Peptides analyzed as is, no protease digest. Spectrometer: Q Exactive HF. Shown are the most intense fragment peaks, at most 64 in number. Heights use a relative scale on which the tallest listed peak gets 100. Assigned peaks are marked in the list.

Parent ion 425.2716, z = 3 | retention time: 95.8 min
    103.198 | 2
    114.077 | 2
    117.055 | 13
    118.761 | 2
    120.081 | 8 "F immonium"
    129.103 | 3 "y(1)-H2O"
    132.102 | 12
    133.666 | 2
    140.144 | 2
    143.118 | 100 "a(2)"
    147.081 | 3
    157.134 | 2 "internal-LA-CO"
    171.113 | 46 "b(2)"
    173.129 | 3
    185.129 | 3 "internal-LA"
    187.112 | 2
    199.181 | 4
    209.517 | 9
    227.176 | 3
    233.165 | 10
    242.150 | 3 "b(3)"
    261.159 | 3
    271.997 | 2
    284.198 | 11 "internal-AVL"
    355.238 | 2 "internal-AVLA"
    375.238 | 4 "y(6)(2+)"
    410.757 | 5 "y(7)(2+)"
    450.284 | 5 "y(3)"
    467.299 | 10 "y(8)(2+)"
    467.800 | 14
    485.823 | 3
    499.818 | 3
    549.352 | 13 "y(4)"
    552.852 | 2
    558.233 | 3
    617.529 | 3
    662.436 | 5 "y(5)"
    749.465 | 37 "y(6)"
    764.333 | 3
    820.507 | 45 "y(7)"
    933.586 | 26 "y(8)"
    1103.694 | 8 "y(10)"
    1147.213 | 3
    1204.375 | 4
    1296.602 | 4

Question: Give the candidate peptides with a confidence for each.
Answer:
- AVAVLASLVFRK, probability 0.99

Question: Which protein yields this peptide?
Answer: Scavenger receptor class A member 3 (SCARA3, Q6AZY7), residues 68 to 79.

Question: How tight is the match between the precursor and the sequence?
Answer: Expected m/z 425.2712; deviation +0.9 ppm.

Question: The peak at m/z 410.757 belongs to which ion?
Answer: m/z 410.757 is identified as y(7)(2+), representing the last 7 residues (ASLVFRK), charge 2+.

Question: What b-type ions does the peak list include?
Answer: b2 and b3.